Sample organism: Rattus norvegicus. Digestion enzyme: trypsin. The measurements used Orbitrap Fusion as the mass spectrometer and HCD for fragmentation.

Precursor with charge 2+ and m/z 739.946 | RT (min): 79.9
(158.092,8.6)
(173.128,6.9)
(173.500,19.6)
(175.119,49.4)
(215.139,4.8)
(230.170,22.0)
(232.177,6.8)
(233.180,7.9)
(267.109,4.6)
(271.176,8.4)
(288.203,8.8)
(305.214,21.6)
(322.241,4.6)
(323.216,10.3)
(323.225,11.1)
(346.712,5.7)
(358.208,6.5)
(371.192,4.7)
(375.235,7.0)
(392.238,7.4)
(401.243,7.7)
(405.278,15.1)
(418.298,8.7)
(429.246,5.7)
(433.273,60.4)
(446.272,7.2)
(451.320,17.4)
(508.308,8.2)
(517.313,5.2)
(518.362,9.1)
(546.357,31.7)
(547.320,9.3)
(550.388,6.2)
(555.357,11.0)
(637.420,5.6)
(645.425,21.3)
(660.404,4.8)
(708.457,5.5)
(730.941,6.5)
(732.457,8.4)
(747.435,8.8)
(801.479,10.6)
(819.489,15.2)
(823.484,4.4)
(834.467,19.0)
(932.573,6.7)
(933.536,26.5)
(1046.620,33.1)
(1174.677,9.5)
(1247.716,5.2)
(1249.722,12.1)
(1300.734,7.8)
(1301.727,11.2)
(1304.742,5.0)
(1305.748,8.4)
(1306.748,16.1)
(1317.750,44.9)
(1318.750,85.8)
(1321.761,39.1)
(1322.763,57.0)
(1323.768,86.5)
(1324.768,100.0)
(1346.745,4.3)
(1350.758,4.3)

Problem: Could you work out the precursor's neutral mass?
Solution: 1477.877 Da. Working: subtract the proton mass 1.00728 from the m/z, then multiply by 2.

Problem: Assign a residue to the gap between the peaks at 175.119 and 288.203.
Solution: They sit 113.084 apart, and that matches leucine or isoleucine (L/I) (residue mass 113.084).

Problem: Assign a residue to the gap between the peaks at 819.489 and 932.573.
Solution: A residue mass of 113.084, that of leucine or isoleucine (L/I), matches the observed gap of 113.084.

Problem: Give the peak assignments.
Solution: [(175.119, "y1"), (288.203, "y2"), (375.235, "y3"), (446.272, "y4"), (547.320, "y5"), (660.404, "y6"), (747.435, "y7"), (834.467, "y8"), (933.536, "y9"), (1046.620, "y10"), (433.273, "b1"), (546.357, "b2"), (645.425, "b3"), (732.457, "b4"), (819.489, "b5"), (932.573, "b6"), (158.092, "y1-NH3"), (271.176, "y2-NH3"), (358.208, "y3-NH3"), (429.246, "y4-NH3"), (801.479, "b5-H2O"), (405.278, "a1"), (518.362, "a2"), (730.941, "precursor-H2O^2"), (305.214, "whole tag")]

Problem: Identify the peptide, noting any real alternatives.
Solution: [+304.2071]-QIVSSITASLR (very strong)

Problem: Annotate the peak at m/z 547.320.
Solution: It is y5 at m/z 547.320: the last 5 residues (TASLR), charge 1+.

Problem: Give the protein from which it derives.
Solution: Tubulin alpha-8 chain (Tuba8, Q6AY56), residues 233 to 243; number of other genes with the same peptide: 9.

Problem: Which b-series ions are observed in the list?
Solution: b1, b2, b3, b4, b5 and b6.

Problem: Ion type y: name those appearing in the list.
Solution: y1, y2, y3, y4, y5, y6, y7, y8, y9 and y10.